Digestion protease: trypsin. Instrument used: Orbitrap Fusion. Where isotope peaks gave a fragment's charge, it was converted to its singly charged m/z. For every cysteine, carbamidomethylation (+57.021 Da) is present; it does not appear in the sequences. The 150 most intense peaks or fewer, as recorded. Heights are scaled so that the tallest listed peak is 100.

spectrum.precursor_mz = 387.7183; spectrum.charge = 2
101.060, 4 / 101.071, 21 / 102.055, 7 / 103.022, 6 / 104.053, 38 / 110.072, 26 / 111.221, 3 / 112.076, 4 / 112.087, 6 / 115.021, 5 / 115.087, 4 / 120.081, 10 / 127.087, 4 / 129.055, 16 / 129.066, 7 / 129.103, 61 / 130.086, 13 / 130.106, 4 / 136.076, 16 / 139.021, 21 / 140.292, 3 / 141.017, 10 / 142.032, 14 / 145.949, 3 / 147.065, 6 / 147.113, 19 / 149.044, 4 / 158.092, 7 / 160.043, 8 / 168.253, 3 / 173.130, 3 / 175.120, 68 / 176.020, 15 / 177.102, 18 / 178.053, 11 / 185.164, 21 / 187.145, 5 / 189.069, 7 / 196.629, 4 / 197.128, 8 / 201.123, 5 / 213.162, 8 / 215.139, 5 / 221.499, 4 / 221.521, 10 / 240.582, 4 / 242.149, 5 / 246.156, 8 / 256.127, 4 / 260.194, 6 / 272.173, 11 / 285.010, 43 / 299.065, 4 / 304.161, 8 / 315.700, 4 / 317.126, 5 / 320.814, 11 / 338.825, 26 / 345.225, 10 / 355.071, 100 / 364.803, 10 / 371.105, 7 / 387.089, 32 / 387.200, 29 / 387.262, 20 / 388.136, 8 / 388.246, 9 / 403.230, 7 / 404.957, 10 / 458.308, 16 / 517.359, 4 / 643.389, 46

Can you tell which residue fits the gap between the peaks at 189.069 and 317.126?
It works out to 128.057, which fits glutamine (Q) (residue mass 128.059).

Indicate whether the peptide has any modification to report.
No modifications to list.

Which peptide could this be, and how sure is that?
1. MGQIVAR [98%]

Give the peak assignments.
ion	m/z
immonium Q	101.071
immonium M	104.053
immonium R-NH3	112.087
y1-NH3+	158.092
y1+	175.120
b2+	189.069
y2+	246.156
b3+	317.126
y3+	345.225
y4+	458.308
y6+	643.389

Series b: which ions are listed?
b2 and b3.